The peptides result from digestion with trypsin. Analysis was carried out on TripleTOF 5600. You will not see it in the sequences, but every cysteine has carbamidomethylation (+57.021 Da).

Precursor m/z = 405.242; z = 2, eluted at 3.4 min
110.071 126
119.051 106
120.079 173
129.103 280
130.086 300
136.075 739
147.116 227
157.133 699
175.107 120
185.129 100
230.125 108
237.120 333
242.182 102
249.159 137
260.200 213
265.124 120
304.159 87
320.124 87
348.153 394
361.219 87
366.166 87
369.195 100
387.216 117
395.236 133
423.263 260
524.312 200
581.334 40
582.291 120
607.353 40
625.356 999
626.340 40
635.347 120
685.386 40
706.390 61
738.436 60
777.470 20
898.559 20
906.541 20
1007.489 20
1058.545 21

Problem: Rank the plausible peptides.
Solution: ALTTYLK (99%)

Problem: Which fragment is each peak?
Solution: y1-18 at 129.103; y1-17 at 130.086; imm Y at 136.075; a2 at 157.133; b2 at 185.129; y2 at 260.200; internal TTY at 366.166; b4 at 387.216; y3 at 423.263; y4 at 524.312; y5-18 at 607.353; y5 at 625.356; y6 at 738.436

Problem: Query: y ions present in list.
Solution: y2, y3, y4, y5 and y6.

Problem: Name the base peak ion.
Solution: The peak at m/z 625.356 is assigned to y5, which represents the last 5 residues (TTYLK), charge 1+.

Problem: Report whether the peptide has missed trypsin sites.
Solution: The peptide contains none.